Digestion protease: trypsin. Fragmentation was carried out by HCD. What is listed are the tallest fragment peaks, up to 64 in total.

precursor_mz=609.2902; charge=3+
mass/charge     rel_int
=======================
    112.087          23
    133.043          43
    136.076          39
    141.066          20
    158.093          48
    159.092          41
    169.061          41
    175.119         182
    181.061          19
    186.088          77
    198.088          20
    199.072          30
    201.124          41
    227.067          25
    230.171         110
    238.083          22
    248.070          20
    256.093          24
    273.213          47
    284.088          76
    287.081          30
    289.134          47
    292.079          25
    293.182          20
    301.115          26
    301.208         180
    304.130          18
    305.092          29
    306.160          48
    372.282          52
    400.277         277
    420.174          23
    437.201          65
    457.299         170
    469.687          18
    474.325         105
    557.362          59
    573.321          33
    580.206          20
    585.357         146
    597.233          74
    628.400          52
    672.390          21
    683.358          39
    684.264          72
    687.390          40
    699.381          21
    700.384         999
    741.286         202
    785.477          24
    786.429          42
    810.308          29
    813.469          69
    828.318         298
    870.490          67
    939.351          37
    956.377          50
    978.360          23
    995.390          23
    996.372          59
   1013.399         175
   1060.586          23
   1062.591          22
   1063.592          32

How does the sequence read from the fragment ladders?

The precursor at m/z 609.2902, charge 3+, has a neutral mass of 1824.849 Da.

y series read C-terminus first; origin at water plus a proton (19.018):
y1 175.119: +156.101 = R
y2 306.160: +131.041 = M
y3 437.201: +131.041 = M
y4 597.233: +160.032 = C(+57.02)
y5 684.264: +87.031 = S
y6 741.286: +57.022 = G
y7 828.318: +87.032 = S
y8 956.377: +128.059 = Q
y9 1013.399: +57.022 = G
Last y ion to MH+: 812.46 = a gap, not read here

For the b series, read from the N-terminus and start from a proton (1.007):
b1 301.208: +300.201 = A with the terminal +229.16
b2 400.277: +99.069 = V
b3 457.299: +57.022 = G
b4 585.357: +128.058 = Q
b5 700.384: +115.027 = D
b6 813.469: +113.085 = L/I
b7 870.490: +57.021 = G

The spectrum is assigned to (+229.16)-AVGQDLGQSGSC(+57.02)MMR, calculated mass 1824.848 Da. The steps do not tell L from I, so the letters chosen there are not shown by the ladders.

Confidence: 99%
Fragment assignments:
ion	m/z
y1	175.119
y2	306.160
y3	437.201
y4	597.233
y5	684.264
y6	741.286
y7	828.318
y8	956.377
y9	1013.399
b1	301.208
b2	400.277
b3	457.299
b4	585.357
b5	700.384
b6	813.469
b7	870.490
y1-NH3	158.093
y2-NH3	289.134
y3-NH3	420.174
y4-NH3	580.206
y7-H2O	810.308
y8-NH3	939.351
y8-H2O²⁺	469.687
y9-H2O	995.390
y9-NH3	996.372
b5-NH3	683.358
a1	273.213
a2	372.282
a4	557.362
a5	672.390
a6	785.477
internal GQ	186.088
internal SC(+57.02)	248.070
internal GSC(+57.02)-H2O	287.081
internal C(+57.02)M	292.079
internal GQD	301.115
internal GSC(+57.02)	305.092
imm R-NH3	112.087
imm C(cam)	133.043
tag ion	230.171